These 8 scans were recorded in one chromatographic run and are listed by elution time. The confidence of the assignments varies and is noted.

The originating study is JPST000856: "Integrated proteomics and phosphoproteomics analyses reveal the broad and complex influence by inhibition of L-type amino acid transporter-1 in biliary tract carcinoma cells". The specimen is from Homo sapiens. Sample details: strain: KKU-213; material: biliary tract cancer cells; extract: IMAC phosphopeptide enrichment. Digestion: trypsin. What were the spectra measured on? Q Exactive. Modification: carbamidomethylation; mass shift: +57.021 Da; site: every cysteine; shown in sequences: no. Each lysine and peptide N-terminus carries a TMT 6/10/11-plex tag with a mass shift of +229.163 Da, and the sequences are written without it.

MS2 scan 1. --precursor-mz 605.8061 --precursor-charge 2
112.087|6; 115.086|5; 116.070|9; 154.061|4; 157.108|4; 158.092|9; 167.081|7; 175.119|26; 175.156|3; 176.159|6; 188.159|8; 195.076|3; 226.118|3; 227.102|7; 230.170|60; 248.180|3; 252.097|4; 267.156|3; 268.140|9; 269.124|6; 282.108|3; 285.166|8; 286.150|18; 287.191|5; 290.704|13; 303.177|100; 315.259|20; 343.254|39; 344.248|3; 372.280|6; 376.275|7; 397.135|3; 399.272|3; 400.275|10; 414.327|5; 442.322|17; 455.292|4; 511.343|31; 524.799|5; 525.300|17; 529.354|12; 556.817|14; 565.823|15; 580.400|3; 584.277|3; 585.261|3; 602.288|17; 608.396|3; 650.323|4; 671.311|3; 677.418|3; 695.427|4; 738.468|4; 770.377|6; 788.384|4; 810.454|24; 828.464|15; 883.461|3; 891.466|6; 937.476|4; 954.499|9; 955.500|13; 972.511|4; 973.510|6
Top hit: LVS(+79.97)PSDQR
Confidence: 0.99
Peak annotations:
112.087|6 (imm(R-NH3)); 115.086|5 (n/a); 116.070|9 (n/a); 154.061|4 (n/a); 157.108|4 (y1-H2O); 158.092|9 (y1-NH3); 167.081|7 (n/a); 175.119|26 (y1); 175.156|3 (n/a); 176.159|6 (n/a); 188.159|8 (n/a); 195.076|3 (n/a); 226.118|3 (n/a); 227.102|7 (n/a); 230.170|60 (intact tag); 248.180|3 (n/a); 252.097|4 (n/a); 267.156|3 (n/a); 268.140|9 (n/a); 269.124|6 (n/a); 282.108|3 (n/a); 285.166|8 (y2-H2O); 286.150|18 (y2-NH3); 287.191|5 (n/a); 290.704|13 (n/a); 303.177|100 (y2); 315.259|20 (a1); 343.254|39 (b1); 344.248|3 (n/a); 372.280|6 (n/a); 376.275|7 (n/a); 397.135|3 (n/a); 399.272|3 (n/a); 400.275|10 (n/a); 414.327|5 (a2); 442.322|17 (b2); 455.292|4 (n/a); 511.343|31 (b3-H3PO4); 524.799|5 (n/a); 525.300|17 (n/a); 529.354|12 (n/a); 556.817|14 (parent-H3PO4++); 565.823|15 (n/a); 580.400|3 (n/a); 584.277|3 (y5-H2O); 585.261|3 (y5-NH3); 602.288|17 (y5); 608.396|3 (b4-H3PO4); 650.323|4 (n/a); 671.311|3 (y6-H3PO4); 677.418|3 (n/a); 695.427|4 (b5-H3PO4); 738.468|4 (n/a); 770.377|6 (y7-H3PO4); 788.384|4 (n/a); 810.454|24 (b6-H3PO4); 828.464|15 (n/a); 883.461|3 (n/a); 891.466|6 (n/a); 937.476|4 (n/a); 954.499|9 (n/a); 955.500|13 (n/a); 972.511|4 (n/a); 973.510|6 (n/a)

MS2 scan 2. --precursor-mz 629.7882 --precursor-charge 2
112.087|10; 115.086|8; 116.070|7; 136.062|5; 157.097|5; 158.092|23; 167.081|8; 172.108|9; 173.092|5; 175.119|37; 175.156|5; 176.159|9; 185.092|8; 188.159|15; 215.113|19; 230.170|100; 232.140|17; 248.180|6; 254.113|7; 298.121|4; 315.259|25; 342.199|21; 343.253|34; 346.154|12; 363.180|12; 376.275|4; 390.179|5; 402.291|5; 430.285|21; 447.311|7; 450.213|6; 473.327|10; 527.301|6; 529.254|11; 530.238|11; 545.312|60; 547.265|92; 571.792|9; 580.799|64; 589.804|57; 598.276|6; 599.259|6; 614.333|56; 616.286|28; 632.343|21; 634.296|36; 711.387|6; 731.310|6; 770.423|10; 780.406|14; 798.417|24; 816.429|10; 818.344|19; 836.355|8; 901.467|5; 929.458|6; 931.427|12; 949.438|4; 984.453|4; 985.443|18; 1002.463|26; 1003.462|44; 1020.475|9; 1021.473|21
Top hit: LSDS(+79.97)PSMGR
Confidence: 0.99
Peak annotations:
112.087|10 (imm(R-NH3)); 115.086|8 (n/a); 116.070|7 (n/a); 136.062|5 (n/a); 157.097|5 (int PS-CO); 158.092|23 (y1-NH3); 167.081|8 (int PS-H2O); 172.108|9 (n/a); 173.092|5 (n/a); 175.119|37 (y1); 175.156|5 (n/a); 176.159|9 (n/a); 185.092|8 (int PS); 188.159|15 (n/a); 215.113|19 (y2-NH3); 230.170|100 (intact tag); 232.140|17 (y2); 248.180|6 (n/a); 254.113|7 (n/a); 298.121|4 (n/a); 315.259|25 (a1); 342.199|21 (n/a); 343.253|34 (b1); 346.154|12 (y3-NH3); 363.180|12 (y3); 376.275|4 (n/a); 390.179|5 (n/a); 402.291|5 (a2); 430.285|21 (b2); 447.311|7 (n/a); 450.213|6 (y4); 473.327|10 (n/a); 527.301|6 (b3-H2O); 529.254|11 (y5-H2O); 530.238|11 (y5-NH3); 545.312|60 (b3); 547.265|92 (y5); 571.792|9 (n/a); 580.799|64 (parent-H3PO4++); 589.804|57 (n/a); 598.276|6 (n/a); 599.259|6 (n/a); 614.333|56 (b4-H3PO4); 616.286|28 (y6-H3PO4); 632.343|21 (n/a); 634.296|36 (n/a); 711.387|6 (b5-H3PO4); 731.310|6 (y7-H3PO4); 770.423|10 (n/a); 780.406|14 (n/a); 798.417|24 (b6-H3PO4); 816.429|10 (n/a); 818.344|19 (y8-H3PO4); 836.355|8 (n/a); 901.467|5 (n/a); 929.458|6 (b7-H3PO4); 931.427|12 (n/a); 949.438|4 (n/a); 984.453|4 (n/a); 985.443|18 (n/a); 1002.463|26 (n/a); 1003.462|44 (n/a); 1020.475|9 (n/a); 1021.473|21 (n/a)

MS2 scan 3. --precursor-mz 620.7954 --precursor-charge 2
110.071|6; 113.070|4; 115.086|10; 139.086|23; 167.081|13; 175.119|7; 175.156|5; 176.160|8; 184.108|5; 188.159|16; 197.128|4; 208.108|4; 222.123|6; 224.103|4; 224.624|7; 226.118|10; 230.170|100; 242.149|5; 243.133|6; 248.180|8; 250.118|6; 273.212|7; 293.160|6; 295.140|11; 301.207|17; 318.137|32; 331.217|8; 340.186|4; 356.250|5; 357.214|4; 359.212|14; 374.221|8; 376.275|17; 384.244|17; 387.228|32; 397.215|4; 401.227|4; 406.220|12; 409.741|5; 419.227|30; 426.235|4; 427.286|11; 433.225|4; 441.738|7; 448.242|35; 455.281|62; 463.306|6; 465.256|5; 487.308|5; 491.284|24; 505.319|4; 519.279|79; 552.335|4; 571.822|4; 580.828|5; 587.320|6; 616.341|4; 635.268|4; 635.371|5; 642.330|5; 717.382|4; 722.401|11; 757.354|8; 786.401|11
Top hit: AM(+15.99)APTS(+79.97)PQI
Confidence: 0.99
Peak annotations:
110.071|6 (n/a); 113.070|4 (n/a); 115.086|10 (n/a); 139.086|23 (n/a); 167.081|13 (n/a); 175.119|7 (n/a); 175.156|5 (n/a); 176.160|8 (n/a); 184.108|5 (n/a); 188.159|16 (n/a); 197.128|4 (n/a); 208.108|4 (n/a); 222.123|6 (n/a); 224.103|4 (n/a); 224.624|7 (n/a); 226.118|10 (n/a); 230.170|100 (intact tag); 242.149|5 (y2-H2O); 243.133|6 (y2-NH3); 248.180|8 (n/a); 250.118|6 (n/a); 273.212|7 (a1); 293.160|6 (n/a); 295.140|11 (n/a); 301.207|17 (b1); 318.137|32 (n/a); 331.217|8 (n/a); 340.186|4 (y3-NH3); 356.250|5 (n/a); 357.214|4 (y3); 359.212|14 (n/a); 374.221|8 (n/a); 376.275|17 (n/a); 384.244|17 (b2-CH4SO); 387.228|32 (n/a); 397.215|4 (n/a); 401.227|4 (n/a); 406.220|12 (n/a); 409.741|5 (n/a); 419.227|30 (n/a); 426.235|4 (y4-H3PO4); 427.286|11 (n/a); 433.225|4 (n/a); 441.738|7 (n/a); 448.242|35 (b2); 455.281|62 (b3-CH4SO); 463.306|6 (n/a); 465.256|5 (n/a); 487.308|5 (n/a); 491.284|24 (a3); 505.319|4 (n/a); 519.279|79 (b3); 552.335|4 (b4-CH4SO); 571.822|4 (n/a); 580.828|5 (n/a); 587.320|6 (n/a); 616.341|4 (b4); 635.268|4 (n/a); 635.371|5 (n/a); 642.330|5 (n/a); 717.382|4 (b5); 722.401|11 (n/a); 757.354|8 (n/a); 786.401|11 (b6-H3PO4)

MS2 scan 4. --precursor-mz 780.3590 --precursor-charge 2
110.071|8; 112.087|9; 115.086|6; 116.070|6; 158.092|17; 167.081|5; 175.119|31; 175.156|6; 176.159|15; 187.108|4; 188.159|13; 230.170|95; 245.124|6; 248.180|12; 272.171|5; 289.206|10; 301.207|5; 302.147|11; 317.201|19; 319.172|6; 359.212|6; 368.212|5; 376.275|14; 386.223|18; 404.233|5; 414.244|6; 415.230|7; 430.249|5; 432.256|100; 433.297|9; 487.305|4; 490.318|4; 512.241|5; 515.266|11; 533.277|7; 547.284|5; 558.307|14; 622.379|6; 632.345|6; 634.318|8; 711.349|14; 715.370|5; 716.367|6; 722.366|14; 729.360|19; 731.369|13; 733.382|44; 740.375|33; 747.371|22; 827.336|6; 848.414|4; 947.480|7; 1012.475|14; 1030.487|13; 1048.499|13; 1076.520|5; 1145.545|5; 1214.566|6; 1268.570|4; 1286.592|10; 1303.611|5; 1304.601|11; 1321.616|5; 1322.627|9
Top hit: SS(+79.97)EVDVSDLGSR
Confidence: 0.98
Peak annotations:
110.071|8 (n/a); 112.087|9 (imm(R-NH3)); 115.086|6 (n/a); 116.070|6 (n/a); 158.092|17 (y1-NH3); 167.081|5 (n/a); 175.119|31 (y1); 175.156|6 (n/a); 176.159|15 (n/a); 187.108|4 (int VS); 188.159|13 (n/a); 230.170|95 (intact tag); 245.124|6 (y2-NH3); 248.180|12 (n/a); 272.171|5 (n/a); 289.206|10 (a1); 301.207|5 (n/a); 302.147|11 (y3-NH3); 317.201|19 (b1); 319.172|6 (y3); 359.212|6 (n/a); 368.212|5 (n/a); 376.275|14 (n/a); 386.223|18 (b2-H3PO4); 404.233|5 (n/a); 414.244|6 (y4-H2O); 415.230|7 (y4-NH3); 430.249|5 (n/a); 432.256|100 (y4); 433.297|9 (n/a); 487.305|4 (n/a); 490.318|4 (n/a); 512.241|5 (n/a); 515.266|11 (b3-H3PO4); 533.277|7 (n/a); 547.284|5 (y5); 558.307|14 (n/a); 622.379|6 (n/a); 632.345|6 (n/a); 634.318|8 (y6); 711.349|14 (n/a); 715.370|5 (y7-H2O); 716.367|6 (n/a); 722.366|14 (n/a); 729.360|19 (b5-H3PO4); 731.369|13 (parent-H3PO4++); 733.382|44 (y7); 740.375|33 (n/a); 747.371|22 (n/a); 827.336|6 (b5); 848.414|4 (y8); 947.480|7 (y9); 1012.475|14 (n/a); 1030.487|13 (b8-H3PO4); 1048.499|13 (n/a); 1076.520|5 (y10); 1145.545|5 (y11-H3PO4); 1214.566|6 (n/a); 1268.570|4 (n/a); 1286.592|10 (n/a); 1303.611|5 (n/a); 1304.601|11 (n/a); 1321.616|5 (n/a); 1322.627|9 (n/a)

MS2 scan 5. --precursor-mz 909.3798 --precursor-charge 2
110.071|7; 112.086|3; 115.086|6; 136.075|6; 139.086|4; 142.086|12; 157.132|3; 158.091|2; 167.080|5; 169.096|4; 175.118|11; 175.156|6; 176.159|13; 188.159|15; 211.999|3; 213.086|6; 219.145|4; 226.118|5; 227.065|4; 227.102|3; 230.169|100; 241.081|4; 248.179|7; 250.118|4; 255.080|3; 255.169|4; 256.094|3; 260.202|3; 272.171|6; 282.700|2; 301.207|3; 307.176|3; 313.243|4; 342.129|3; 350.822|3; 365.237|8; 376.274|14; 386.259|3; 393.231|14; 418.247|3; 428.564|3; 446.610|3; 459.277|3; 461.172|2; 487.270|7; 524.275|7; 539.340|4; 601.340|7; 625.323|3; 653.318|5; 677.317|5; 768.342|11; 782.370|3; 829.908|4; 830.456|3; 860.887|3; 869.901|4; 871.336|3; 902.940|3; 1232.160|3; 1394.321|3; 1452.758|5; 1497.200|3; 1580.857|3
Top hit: YMEDS(+79.97)TY(+79.97)YK
Confidence: 0.55
Other candidates: YMEDST(+79.97)Y(+79.97)YK, probability 0.35
Peak annotations (first sequence):
110.071|7 (n/a); 112.086|3 (n/a); 115.086|6 (n/a); 136.075|6 (imm(Y)); 139.086|4 (n/a); 142.086|12 (n/a); 157.132|3 (n/a); 158.091|2 (n/a); 167.080|5 (n/a); 169.096|4 (n/a); 175.118|11 (n/a); 175.156|6 (n/a); 176.159|13 (n/a); 188.159|15 (n/a); 211.999|3 (n/a); 213.086|6 (n/a); 219.145|4 (n/a); 226.118|5 (n/a); 227.065|4 (n/a); 227.102|3 (n/a); 230.169|100 (intact tag); 241.081|4 (n/a); 248.179|7 (n/a); 250.118|4 (n/a); 255.080|3 (n/a); 255.169|4 (n/a); 256.094|3 (n/a); 260.202|3 (n/a); 272.171|6 (n/a); 282.700|2 (n/a); 301.207|3 (n/a); 307.176|3 (n/a); 313.243|4 (n/a); 342.129|3 (n/a); 350.822|3 (n/a); 365.237|8 (a1); 376.274|14 (y1); 386.259|3 (n/a); 393.231|14 (b1); 418.247|3 (n/a); 428.564|3 (n/a); 446.610|3 (n/a); 459.277|3 (n/a); 461.172|2 (n/a); 487.270|7 (n/a); 524.275|7 (b2); 539.340|4 (y2); 601.340|7 (n/a); 625.323|3 (a3); 653.318|5 (b3); 677.317|5 (n/a); 768.342|11 (b4); 782.370|3 (y3); 829.908|4 (n/a); 830.456|3 (n/a); 860.887|3 (n/a); 869.901|4 (n/a); 871.336|3 (n/a); 902.940|3 (n/a); 1232.160|3 (n/a); 1394.321|3 (n/a); 1452.758|5 (n/a); 1497.200|3 (n/a); 1580.857|3 (n/a)

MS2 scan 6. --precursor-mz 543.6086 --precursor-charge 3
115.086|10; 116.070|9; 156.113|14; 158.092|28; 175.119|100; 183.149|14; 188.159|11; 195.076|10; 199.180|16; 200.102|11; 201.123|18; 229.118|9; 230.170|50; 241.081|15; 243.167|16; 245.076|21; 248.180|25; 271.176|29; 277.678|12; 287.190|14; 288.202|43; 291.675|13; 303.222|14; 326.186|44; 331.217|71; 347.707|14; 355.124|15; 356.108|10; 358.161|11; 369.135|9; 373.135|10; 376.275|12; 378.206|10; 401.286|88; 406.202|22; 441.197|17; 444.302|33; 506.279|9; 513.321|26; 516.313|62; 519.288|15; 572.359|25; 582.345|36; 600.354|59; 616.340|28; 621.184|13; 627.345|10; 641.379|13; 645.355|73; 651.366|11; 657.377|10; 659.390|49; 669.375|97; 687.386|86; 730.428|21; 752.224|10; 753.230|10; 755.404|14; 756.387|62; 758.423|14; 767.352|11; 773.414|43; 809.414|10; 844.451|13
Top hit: TLS(+79.97)SSAQEDIIR
Confidence: 0.80
Other candidates: TLSS(+79.97)SAQEDIIR, probability 0.15
Peak annotations (first sequence):
115.086|10 (n/a); 116.070|9 (n/a); 156.113|14 (n/a); 158.092|28 (y1-NH3); 175.119|100 (y1); 183.149|14 (n/a); 188.159|11 (n/a); 195.076|10 (n/a); 199.180|16 (n/a); 200.102|11 (int AQ); 201.123|18 (int DI-CO); 229.118|9 (int DI); 230.170|50 (intact tag); 241.081|15 (n/a); 243.167|16 (n/a); 245.076|21 (int ED); 248.180|25 (n/a); 271.176|29 (y2-NH3); 277.678|12 (n/a); 287.190|14 (n/a); 288.202|43 (y2); 291.675|13 (n/a); 303.222|14 (a1); 326.186|44 (n/a); 331.217|71 (b1); 347.707|14 (n/a); 355.124|15 (int QED-H2O); 356.108|10 (n/a); 358.161|11 (int EDI); 369.135|9 (n/a); 373.135|10 (int QED); 376.275|12 (n/a); 378.206|10 (y6-H2O++); 401.286|88 (y3); 406.202|22 (n/a); 441.197|17 (n/a); 444.302|33 (b2); 506.279|9 (n/a); 513.321|26 (b3-H3PO4); 516.313|62 (y4); 519.288|15 (n/a); 572.359|25 (n/a); 582.345|36 (n/a); 600.354|59 (b4-H3PO4); 616.340|28 (n/a); 621.184|13 (n/a); 627.345|10 (y5-H2O); 641.379|13 (n/a); 645.355|73 (y5); 651.366|11 (n/a); 657.377|10 (n/a); 659.390|49 (n/a); 669.375|97 (n/a); 687.386|86 (b5-H3PO4); 730.428|21 (n/a); 752.224|10 (n/a); 753.230|10 (n/a); 755.404|14 (y6-H2O); 756.387|62 (y6-NH3); 758.423|14 (b6-H3PO4); 767.352|11 (b5-H2O); 773.414|43 (y6); 809.414|10 (n/a); 844.451|13 (y7)

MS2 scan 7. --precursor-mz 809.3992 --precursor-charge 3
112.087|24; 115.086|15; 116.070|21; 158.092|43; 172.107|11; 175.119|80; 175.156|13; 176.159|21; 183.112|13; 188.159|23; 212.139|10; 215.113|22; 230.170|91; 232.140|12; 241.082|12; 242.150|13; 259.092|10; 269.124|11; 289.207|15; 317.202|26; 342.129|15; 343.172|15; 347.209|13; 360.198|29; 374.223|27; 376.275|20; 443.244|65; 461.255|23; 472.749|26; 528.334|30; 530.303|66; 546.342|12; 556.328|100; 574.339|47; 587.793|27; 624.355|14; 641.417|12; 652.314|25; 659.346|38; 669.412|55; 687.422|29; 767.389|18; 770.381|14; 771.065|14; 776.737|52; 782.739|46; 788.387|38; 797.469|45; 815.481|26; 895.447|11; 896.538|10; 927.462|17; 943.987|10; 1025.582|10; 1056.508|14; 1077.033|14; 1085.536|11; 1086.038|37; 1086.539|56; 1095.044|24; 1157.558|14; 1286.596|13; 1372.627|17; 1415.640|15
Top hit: SGS(+79.97)LLQVEETEREEGLGAGR
Confidence: 0.99
Peak annotations:
112.087|24 (imm(R-NH3)); 115.086|15 (n/a); 116.070|21 (n/a); 158.092|43 (y1-NH3); 172.107|11 (n/a); 175.119|80 (y1); 175.156|13 (n/a); 176.159|21 (n/a); 183.112|13 (n/a); 188.159|23 (n/a); 212.139|10 (n/a); 215.113|22 (y2-NH3); 230.170|91 (intact tag); 232.140|12 (y2); 241.082|12 (int EE-H2O); 242.150|13 (int LQ); 259.092|10 (int EE); 269.124|11 (n/a); 289.207|15 (a1); 317.202|26 (b1); 342.129|15 (n/a); 343.172|15 (y4-NH3); 347.209|13 (n/a); 360.198|29 (y4); 374.223|27 (b2); 376.275|20 (n/a); 443.244|65 (b3-H3PO4); 461.255|23 (n/a); 472.749|26 (y9++); 528.334|30 (n/a); 530.303|66 (y6); 546.342|12 (n/a); 556.328|100 (b4-H3PO4); 574.339|47 (n/a); 587.793|27 (y11++); 624.355|14 (n/a); 641.417|12 (n/a); 652.314|25 (y12++); 659.346|38 (y7); 669.412|55 (b5-H3PO4); 687.422|29 (n/a); 767.389|18 (b5); 770.381|14 (y8-H2O); 771.065|14 (n/a); 776.737|52 (parent-H3PO4+++); 782.739|46 (n/a); 788.387|38 (y8); 797.469|45 (b6-H3PO4); 815.481|26 (n/a); 895.447|11 (b6); 896.538|10 (b7-H3PO4); 927.462|17 (y9-NH3); 943.987|10 (n/a); 1025.582|10 (b8-H3PO4); 1056.508|14 (y10-NH3); 1077.033|14 (n/a); 1085.536|11 (n/a); 1086.038|37 (n/a); 1086.539|56 (n/a); 1095.044|24 (n/a); 1157.558|14 (y11-NH3); 1286.596|13 (y12-NH3); 1372.627|17 (n/a); 1415.640|15 (y13-NH3)

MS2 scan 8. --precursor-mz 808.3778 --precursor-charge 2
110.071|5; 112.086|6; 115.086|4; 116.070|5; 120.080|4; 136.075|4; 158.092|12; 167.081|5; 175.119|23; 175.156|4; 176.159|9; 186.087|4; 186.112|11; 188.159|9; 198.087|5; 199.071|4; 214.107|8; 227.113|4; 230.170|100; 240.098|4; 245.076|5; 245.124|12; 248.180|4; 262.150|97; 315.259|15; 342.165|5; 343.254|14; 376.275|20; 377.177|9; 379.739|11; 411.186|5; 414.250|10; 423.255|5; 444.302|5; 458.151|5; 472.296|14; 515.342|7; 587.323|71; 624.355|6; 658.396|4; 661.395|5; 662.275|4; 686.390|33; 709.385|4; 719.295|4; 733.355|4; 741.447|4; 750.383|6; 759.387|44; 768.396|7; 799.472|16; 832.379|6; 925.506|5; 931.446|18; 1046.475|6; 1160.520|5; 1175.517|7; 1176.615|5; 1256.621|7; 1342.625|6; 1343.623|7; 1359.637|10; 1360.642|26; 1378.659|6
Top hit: IEDVLGS(+79.97)SEDSR
Confidence: 0.75
Other candidates: IEDVLGSS(+79.97)EDSR, probability 0.25
Peak annotations (first sequence):
110.071|5 (n/a); 112.086|6 (imm(R-NH3)); 115.086|4 (n/a); 116.070|5 (n/a); 120.080|4 (n/a); 136.075|4 (n/a); 158.092|12 (y1-NH3); 167.081|5 (n/a); 175.119|23 (y1); 175.156|4 (n/a); 176.159|9 (n/a); 186.087|4 (n/a); 186.112|11 (n/a); 188.159|9 (n/a); 198.087|5 (n/a); 199.071|4 (n/a); 214.107|8 (n/a); 227.113|4 (n/a); 230.170|100 (intact tag); 240.098|4 (n/a); 245.076|5 (int ED); 245.124|12 (y2-NH3); 248.180|4 (n/a); 262.150|97 (y2); 315.259|15 (a1); 342.165|5 (n/a); 343.254|14 (b1); 376.275|20 (n/a); 377.177|9 (y3); 379.739|11 (n/a); 411.186|5 (n/a); 414.250|10 (n/a); 423.255|5 (n/a); 444.302|5 (a2); 458.151|5 (n/a); 472.296|14 (b2); 515.342|7 (n/a); 587.323|71 (b3); 624.355|6 (n/a); 658.396|4 (a4); 661.395|5 (n/a); 662.275|4 (y6-H3PO4); 686.390|33 (b4); 709.385|4 (n/a); 719.295|4 (y7-H3PO4); 733.355|4 (n/a); 741.447|4 (n/a); 750.383|6 (n/a); 759.387|44 (parent-H3PO4++); 768.396|7 (n/a); 799.472|16 (b5); 832.379|6 (y8-H3PO4); 925.506|5 (n/a); 931.446|18 (y9-H3PO4); 1046.475|6 (y10-H3PO4); 1160.520|5 (n/a); 1175.517|7 (y11-H3PO4); 1176.615|5 (n/a); 1256.621|7 (b10-H3PO4); 1342.625|6 (n/a); 1343.623|7 (n/a); 1359.637|10 (n/a); 1360.642|26 (n/a); 1378.659|6 (n/a)